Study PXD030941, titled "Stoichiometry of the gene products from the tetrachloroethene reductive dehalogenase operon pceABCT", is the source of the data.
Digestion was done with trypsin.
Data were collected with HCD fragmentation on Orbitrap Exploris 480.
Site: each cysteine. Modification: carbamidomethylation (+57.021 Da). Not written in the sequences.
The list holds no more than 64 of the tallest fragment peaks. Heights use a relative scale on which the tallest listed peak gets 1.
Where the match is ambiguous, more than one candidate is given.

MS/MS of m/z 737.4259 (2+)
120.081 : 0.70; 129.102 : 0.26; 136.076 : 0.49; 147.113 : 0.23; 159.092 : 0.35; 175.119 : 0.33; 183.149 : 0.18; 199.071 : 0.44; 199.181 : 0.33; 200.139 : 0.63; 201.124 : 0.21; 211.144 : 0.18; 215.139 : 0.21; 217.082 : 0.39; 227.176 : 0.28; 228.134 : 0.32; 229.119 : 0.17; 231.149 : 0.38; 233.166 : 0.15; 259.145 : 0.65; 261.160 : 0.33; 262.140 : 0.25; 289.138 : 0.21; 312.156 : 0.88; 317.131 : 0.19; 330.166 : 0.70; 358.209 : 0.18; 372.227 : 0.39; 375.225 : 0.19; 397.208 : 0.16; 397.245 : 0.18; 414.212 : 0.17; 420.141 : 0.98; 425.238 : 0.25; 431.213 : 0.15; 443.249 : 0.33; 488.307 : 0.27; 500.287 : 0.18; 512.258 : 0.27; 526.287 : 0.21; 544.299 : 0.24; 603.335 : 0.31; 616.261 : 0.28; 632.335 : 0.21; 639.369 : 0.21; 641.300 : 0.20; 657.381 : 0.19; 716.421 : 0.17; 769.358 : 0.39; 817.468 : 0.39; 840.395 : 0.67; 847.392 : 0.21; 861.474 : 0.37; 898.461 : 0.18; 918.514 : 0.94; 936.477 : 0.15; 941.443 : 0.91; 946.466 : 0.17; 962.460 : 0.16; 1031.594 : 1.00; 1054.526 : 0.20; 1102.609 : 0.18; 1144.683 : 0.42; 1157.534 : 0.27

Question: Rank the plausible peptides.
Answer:
1. ESIILTTIDLIDK - secure, 99%

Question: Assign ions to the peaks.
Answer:
129.10 → y1-H2O+
147.11 → y1+
199.07 → b2-H2O+
217.08 → b2+
262.14 → y2+
312.16 → b3-H2O+
330.17 → b3+
375.23 → y3+
425.24 → b4-H2O+
431.21 → int(TTID)
443.25 → b4+
488.31 → y4+
603.34 → y5+
639.37 → b6-H2O+
657.38 → b6+
716.42 → y6+
817.47 → y7+
918.51 → y8+
1031.59 → y9+
1144.68 → y10+

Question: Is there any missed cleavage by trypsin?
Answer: Missed sites: 0.

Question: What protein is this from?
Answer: TetR family transcriptional regulator (GQ588_04555, A0A857DH62), residues 9 to 21.